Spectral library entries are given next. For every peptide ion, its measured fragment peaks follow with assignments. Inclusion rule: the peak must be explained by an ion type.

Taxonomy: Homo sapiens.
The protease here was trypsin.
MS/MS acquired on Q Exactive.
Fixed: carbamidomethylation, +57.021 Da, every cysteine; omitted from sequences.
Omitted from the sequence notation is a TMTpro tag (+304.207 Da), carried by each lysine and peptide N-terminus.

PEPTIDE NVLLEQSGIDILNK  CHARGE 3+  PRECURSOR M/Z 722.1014
305.2141 133 tag ion
419.2567 224 b1
451.3190 632 y1
518.3257 166 b2
565.3620 999 y2
631.4092 481 b3
678.4458 937 y3
744.4936 514 b4
873.5351 654 b5
906.5581 401 y5
Posterior probability: 99%

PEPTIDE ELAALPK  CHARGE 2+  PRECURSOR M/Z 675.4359
305.2146 158 tag ion
434.2563 260 b1
451.3190 152 y1
548.3723 999 y2
618.3770 210 b3
661.4569 99 y3
689.4138 552 b4
732.4920 105 y4
774.5016 91 a5
802.4983 759 b5
916.6110 113 y6
Posterior probability: 99%

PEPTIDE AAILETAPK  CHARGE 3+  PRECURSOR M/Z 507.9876
376.2535 38 b1
447.2880 213 b2
451.3192 147 y1
532.3751 48 a3
548.3716 999 y2
560.3719 716 b3
673.4561 396 b4
802.4980 66 b5
885.5331 80 b6-H2O
903.5431 85 b6
Posterior probability: 99%

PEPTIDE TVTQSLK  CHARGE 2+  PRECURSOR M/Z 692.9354
305.2132 354 tag ion
406.2598 281 b1
451.3188 999 y1
505.3246 309 b2
564.4018 173 y2
606.3759 160 b3
651.4341 308 y3
734.4341 313 b4
779.4923 225 y4
821.4663 228 b5
880.5414 423 y5
934.5494 257 b6
979.6068 436 y6
Posterior probability: 99%

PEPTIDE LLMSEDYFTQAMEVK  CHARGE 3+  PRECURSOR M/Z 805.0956
332.1084 92 int. SED
418.2975 87 b1
451.3193 872 y1
531.3825 150 b2
550.3886 557 y2
661.4198 154 y3-H2O
679.4308 411 y3
810.4710 529 y4
881.5065 204 y5
993.5226 855 b6
1156.5901 999 b7
Posterior probability: 99%